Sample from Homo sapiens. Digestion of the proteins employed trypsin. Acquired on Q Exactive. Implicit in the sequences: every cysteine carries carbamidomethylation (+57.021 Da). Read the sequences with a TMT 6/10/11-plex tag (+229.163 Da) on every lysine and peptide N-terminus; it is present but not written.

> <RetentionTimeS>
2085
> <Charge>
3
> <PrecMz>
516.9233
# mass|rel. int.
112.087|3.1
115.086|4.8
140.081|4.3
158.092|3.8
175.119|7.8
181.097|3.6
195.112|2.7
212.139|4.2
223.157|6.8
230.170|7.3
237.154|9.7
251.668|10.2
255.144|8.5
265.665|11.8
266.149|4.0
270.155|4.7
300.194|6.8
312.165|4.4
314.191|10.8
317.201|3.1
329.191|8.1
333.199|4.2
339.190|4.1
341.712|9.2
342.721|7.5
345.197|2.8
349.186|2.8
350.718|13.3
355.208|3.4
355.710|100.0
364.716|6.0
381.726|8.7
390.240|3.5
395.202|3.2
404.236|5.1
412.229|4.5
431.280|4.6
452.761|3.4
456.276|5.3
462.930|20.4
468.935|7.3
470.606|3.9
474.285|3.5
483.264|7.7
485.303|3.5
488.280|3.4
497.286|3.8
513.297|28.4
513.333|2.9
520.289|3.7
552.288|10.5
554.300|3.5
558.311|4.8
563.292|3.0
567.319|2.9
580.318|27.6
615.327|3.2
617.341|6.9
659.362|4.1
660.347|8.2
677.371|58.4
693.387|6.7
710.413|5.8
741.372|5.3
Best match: SRGPT(+79.97)PPAM(+15.99)GPR
P(correct): 0.99
Formula: C59[13C]4H107N19[15N]O21PS
Explained intensity: 61%
Backbone bonds with an ion: 7 of 11
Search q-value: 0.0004
Source protein: MAP7 domain-containing protein 1 (MAP7D1, Q3KQU3)
Position in protein: 93-104
Precursor neutral mass: 1547.748 Da
Order taken from the database: P6-M9, G10-P11
Fragment annotation: {"355.710": "b(5)-H3PO4++", "677.371": "y(7)-CH4SO", "513.297": "b(3)-NH3", "580.318": "y(6)-CH4SO", "265.665": "b(3)++", "314.191": "b(4)++", "237.154": "b(2)++", "255.144": "y(2)-NH3", "329.191": "y(3)", "175.119": "y(1)", "483.264": "y(5)-CH4SO", "230.170": "tag ion", "710.413": "b(5)-H3PO4", "741.372": "y(7)", "456.276": "b(2)-NH3", "404.236": "b(6)-H3PO4++", "412.229": "y(4)-CH4SO", "312.165": "y(3)-NH3", "266.149": "internal PPA", "158.092": "y(1)-NH3", "488.280": "b(8)-H3PO4++", "452.761": "b(7)-H3PO4++", "112.087": "immonium R-NH3", "317.201": "b(1)", "195.112": "internal PP"}